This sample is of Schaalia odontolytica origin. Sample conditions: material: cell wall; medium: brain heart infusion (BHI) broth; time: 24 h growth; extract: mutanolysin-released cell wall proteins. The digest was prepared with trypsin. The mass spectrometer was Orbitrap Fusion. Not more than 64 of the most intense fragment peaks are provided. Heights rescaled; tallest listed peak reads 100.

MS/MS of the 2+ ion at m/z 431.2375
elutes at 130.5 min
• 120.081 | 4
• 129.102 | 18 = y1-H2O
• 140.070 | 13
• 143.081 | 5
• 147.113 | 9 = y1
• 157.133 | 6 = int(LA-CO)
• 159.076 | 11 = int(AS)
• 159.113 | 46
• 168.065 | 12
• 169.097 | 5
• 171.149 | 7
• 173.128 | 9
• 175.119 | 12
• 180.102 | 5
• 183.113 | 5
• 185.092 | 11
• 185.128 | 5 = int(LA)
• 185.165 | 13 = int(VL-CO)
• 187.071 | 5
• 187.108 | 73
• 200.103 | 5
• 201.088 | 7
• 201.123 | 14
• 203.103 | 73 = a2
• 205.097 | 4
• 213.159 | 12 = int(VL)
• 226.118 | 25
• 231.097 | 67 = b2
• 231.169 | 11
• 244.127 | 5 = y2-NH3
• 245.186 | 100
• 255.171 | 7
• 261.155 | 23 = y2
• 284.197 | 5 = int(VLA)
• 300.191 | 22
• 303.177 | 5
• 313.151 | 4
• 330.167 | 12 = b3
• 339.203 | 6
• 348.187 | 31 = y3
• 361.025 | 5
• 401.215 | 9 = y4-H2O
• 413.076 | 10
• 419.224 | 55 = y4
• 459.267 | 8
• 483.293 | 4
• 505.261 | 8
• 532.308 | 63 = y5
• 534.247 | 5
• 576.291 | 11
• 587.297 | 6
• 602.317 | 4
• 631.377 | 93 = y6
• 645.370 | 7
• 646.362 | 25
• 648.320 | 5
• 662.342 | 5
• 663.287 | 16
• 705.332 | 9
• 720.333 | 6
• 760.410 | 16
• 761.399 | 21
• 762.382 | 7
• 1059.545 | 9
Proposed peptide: TEVLASNK (confident, 99%)
Chemical formula: C36H64N10O14
Calculated monoisotopic mass: 860.4603 Da
Precursor error: +0.1 ppm
Intensity explained: 45%
Cleavages seen: 6 of 7
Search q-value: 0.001
Residues whose order the peaks leave open: T1-E2